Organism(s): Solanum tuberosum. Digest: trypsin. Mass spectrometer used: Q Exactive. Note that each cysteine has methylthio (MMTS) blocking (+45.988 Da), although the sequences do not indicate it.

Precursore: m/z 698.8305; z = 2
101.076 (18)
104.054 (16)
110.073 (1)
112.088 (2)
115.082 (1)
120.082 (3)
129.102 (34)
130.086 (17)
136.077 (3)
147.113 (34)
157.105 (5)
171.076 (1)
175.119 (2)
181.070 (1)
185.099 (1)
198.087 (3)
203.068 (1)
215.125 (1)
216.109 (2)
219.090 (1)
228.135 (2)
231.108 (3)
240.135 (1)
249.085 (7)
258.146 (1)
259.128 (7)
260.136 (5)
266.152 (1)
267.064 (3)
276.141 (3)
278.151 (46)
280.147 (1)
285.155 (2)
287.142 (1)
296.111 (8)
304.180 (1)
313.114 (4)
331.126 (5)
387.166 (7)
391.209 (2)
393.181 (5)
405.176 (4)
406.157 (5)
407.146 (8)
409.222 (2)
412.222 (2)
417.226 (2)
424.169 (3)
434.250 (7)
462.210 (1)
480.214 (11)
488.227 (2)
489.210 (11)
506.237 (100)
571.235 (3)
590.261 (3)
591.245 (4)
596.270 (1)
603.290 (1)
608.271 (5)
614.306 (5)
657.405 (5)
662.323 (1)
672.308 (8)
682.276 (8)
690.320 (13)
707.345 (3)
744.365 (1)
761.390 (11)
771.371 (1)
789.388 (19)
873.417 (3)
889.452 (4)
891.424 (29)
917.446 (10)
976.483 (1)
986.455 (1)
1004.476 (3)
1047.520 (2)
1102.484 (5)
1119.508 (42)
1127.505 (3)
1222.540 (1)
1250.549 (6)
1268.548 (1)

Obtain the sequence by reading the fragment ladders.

The 2+ precursor at m/z 698.8305 corresponds to a neutral mass of 1395.646 Da.

Take water plus a proton (19.018) as the start and read the y series from the C-terminus:
y1 147.113: +128.095 = K
y2 278.151: +131.038 = M
y3 393.181: +115.030 = D
y4 480.214: +87.033 = S
y5 608.271: +128.057 = Q
y6 707.345: +99.074 = V
y8 891.424: +184.079 = a gap (could be P + S, in either order)
Last y ion to whole peptide (MH+): 505.23 = an unread stretch

Here is the b series, read from the N-terminus and starting from a proton (1.007):
b2 304.180: +303.173 = a gap (could be F + R, in either order)
b3 391.209: +87.029 = S
b4 506.237: +115.028 = D
b5 603.290: +97.053 = P
b6 690.320: +87.030 = S
b7 789.388: +99.068 = V
b8 917.446: +128.058 = Q
b9 1004.476: +87.030 = S
b10 1119.508: +115.032 = D
b11 1250.549: +131.041 = M
End of the b ladder to MH+ - H2O: 128.09 = K

That gives <303.173>SDPSVQSDMK; these steps do not settle the rest.

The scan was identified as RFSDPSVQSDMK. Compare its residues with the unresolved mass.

303.173: RF, 303.170 by calculation
Its calculated mass is 1395.645 Da, and the precursor gives 1395.646.

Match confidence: 99%
Assignments: 147.113 y1; 278.151 y2; 393.181 y3; 480.214 y4; 608.271 y5; 707.345 y6; 891.424 y8; 304.180 b2; 391.209 b3; 506.237 b4; 603.290 b5; 690.320 b6; 789.388 b7; 917.446 b8; 1004.476 b9; 1119.508 b10; 1250.549 b11; 129.102 y1-H2O; 130.086 y1-NH3; 590.261 y5-H2O; 591.245 y5-NH3; 873.417 y8-H2O; 1222.540 y11-H2O; 488.227 b4-H2O; 489.210 b4-NH3; 672.308 b6-H2O; 771.371 b7-H2O; 1102.484 b10-NH3; 662.323 a6; 761.390 a7; 889.452 a8; 976.483 a9; 203.068 SD internal; 228.135 VQ internal; 313.114 QSD-H2O internal; 331.126 QSD internal; 412.222 PSVQ internal; 104.054 imm. M; 112.088 imm. R-NH3; 120.082 imm. F